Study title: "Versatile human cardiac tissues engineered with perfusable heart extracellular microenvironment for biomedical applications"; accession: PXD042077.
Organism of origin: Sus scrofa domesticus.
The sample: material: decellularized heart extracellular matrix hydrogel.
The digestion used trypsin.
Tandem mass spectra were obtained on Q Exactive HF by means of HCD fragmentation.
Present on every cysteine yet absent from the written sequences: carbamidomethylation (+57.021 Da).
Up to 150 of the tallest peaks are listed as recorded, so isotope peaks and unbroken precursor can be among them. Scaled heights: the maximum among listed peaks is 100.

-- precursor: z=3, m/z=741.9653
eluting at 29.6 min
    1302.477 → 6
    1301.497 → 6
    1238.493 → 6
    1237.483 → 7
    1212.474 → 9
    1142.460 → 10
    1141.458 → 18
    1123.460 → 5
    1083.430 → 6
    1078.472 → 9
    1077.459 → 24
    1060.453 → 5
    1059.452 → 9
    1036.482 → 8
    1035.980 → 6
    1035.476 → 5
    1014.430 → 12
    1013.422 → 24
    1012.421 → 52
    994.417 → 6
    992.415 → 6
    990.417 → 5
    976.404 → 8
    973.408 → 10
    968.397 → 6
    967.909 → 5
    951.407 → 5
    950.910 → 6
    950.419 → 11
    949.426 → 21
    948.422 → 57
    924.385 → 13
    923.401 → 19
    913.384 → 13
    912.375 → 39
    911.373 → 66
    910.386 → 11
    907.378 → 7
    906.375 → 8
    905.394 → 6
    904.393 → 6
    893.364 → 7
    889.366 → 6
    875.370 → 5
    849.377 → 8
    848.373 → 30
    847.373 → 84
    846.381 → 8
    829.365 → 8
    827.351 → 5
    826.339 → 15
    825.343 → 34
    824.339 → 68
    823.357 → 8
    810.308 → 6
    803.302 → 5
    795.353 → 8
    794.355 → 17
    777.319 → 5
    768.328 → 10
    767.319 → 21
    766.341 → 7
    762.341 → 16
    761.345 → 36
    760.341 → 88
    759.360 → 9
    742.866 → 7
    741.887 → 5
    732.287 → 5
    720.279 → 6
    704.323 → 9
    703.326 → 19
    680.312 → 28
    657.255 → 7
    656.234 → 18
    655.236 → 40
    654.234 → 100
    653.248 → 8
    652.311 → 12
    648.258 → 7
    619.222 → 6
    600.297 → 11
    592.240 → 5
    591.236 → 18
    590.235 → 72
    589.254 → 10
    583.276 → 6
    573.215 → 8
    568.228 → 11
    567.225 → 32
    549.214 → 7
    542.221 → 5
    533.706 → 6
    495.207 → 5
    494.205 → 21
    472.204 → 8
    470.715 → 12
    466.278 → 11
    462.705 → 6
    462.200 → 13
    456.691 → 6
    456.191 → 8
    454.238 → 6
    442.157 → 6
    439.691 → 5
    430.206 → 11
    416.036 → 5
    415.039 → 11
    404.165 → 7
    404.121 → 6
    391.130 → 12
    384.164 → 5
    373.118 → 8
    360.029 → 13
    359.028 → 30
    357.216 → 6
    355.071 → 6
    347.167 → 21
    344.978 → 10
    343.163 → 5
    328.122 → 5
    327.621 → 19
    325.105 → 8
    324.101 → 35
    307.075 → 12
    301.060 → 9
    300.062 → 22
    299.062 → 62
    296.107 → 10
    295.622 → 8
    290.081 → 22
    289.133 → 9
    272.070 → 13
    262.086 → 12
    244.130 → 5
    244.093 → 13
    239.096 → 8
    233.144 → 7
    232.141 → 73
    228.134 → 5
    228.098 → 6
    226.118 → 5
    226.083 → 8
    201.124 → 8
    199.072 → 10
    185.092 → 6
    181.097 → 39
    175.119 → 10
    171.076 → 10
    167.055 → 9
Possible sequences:
1. YCKDINECETSGICM[+15.9949]N[+0.9840]GR: almost certain
Modifications: oxidation on M15 and deamidation on N16; Theoretical neutral mass: 2222.8701 Da; Error: +1.8 ppm; Matched intensity: 73%; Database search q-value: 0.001; Residues the ladder does not order: Y1-C2, K3-D4
Fragment matches:
| m/z | ion |
|---|---|
| 175.119 | y1 |
| 226.083 | internal NE-H2O |
| 228.134 | internal IN |
| 232.141 | y2 |
| 233.144 | y2 M+1 |
| 239.096 | y4-NH3^2+ |
| 244.093 | internal NE |
| 244.130 | internal KD |
| 262.086 | internal EC-CO |
| 272.070 | internal EC-H2O |
| 289.133 | internal CK |
| 290.081 | internal EC |
| 295.622 | y5-CH4SO^2+ |
| 296.107 | a2 |
| 324.101 | b2 |
| 325.105 | b2 M+1 |
| 327.621 | y5^2+ |
| 328.122 | y5^2+ M+1 |
| 343.163 | internal DIN |
| 347.167 | y3 |
| 357.216 | internal KDI |
| 373.118 | internal CET-H2O |
| 384.164 | y6^2+ |
| 391.130 | internal CET |
| 404.165 | y7-NH3^2+ |
| 430.206 | y4-CH4SO |
| 456.191 | y8^2+ |
| 456.691 | y8^2+ M+1 |
| 462.200 | b7^2+ |
| 462.705 | b7^2+ M+1 |
| 472.204 | internal DINE |
| 494.205 | y4 |
| 495.207 | y4 M+1 |
| 533.706 | b8-NH3^2+ |
| 542.221 | b8^2+ |
| 549.214 | b4-H2O |
| 567.225 | b4 |
| 568.228 | b4 M+1 |
| 590.235 | y5-CH4SO |
| 591.236 | y5-CH4SO M+1 |
| 592.240 | y5-CH4SO M+2 |
| 648.258 | b10-H2O^2+ |
| 652.311 | a5 |
| 654.234 | y5 |
| 655.236 | y5 M+1 |
| 656.234 | y5 M+2 |
| 657.255 | b10^2+ |
| 680.312 | b5 |
| 703.326 | y6-CH4SO |
| 704.323 | y6-CH4SO M+1 |
| 720.279 | b12-H2O^2+ |
| 760.341 | y7-CH4SO |
| 761.345 | y7-CH4SO M+1 |
| 767.319 | y6 |
| 768.328 | y6 M+1 |
| 777.319 | b6-NH3 |
| 794.355 | b6 |
| 795.353 | b6 M+1 |
| 824.339 | y7 |
| 825.343 | y7 M+1 |
| 826.339 | y7 M+2 |
| 847.373 | y8-CH4SO |
| 848.373 | y8-CH4SO M+1 |
| 849.377 | y8-CH4SO M+2 |
| 893.364 | y8-H2O |
| 906.375 | b7-NH3 |
| 907.378 | b7-NH3 M+1 |
| 911.373 | y8 |
| 912.375 | y8 M+1 |
| 913.384 | y8 M+2 |
| 923.401 | b7 |
| 948.422 | y9-CH4SO |
| 949.426 | y9-CH4SO M+1 |
| 994.417 | y9-H2O |
| 1012.421 | y9 |
| 1013.422 | y9 M+1 |
| 1014.430 | y9 M+2 |
| 1077.459 | y10-CH4SO |
| 1078.472 | y10-CH4SO M+1 |
| 1083.430 | b8 |
| 1123.460 | y10-H2O |
| 1141.458 | y10 |
| 1142.460 | y10 M+1 |
| 1212.474 | b9 |
| 1301.497 | y11 |